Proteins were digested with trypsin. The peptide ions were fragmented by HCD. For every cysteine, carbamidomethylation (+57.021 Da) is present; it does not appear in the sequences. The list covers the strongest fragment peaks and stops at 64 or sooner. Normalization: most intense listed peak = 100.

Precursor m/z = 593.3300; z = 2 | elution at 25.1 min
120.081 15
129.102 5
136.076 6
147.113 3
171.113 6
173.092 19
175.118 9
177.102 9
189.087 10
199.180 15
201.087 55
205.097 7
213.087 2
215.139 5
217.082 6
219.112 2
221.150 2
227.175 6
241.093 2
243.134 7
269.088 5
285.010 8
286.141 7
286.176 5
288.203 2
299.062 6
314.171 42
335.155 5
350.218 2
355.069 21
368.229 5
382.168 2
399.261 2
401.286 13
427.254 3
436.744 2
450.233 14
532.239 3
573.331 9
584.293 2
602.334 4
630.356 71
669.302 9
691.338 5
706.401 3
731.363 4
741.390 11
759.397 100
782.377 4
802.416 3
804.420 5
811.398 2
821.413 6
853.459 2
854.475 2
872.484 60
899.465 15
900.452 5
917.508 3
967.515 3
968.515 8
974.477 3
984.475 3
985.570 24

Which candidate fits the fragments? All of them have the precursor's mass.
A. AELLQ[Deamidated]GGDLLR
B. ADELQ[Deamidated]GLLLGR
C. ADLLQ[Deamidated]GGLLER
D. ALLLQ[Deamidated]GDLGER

AELLQ[Deamidated]GGDLLR, candidate A. For the b and y ions, the match counts are 12 for A, 1 for B, 1 for C and 1 for D.

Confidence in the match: 99%
Explained peaks: 175.118 (y1); 288.203 (y2); 401.286 (y3); 573.331 (y5); 630.356 (y6); 759.397 (y7); 872.484 (y8); 436.744 (y8 2+); 985.570 (y9); 201.087 (b2); 314.171 (b3); 427.254 (b4); 741.390 (y7-H2O); 854.475 (y8-H2O); 173.092 (a2); 286.176 (a3); 399.261 (a4); 199.180 (int(LL-CO)); 215.139 (int(EL-CO)); 227.175 (int(LL)); 243.134 (int(EL)); 286.141 (int(GDL))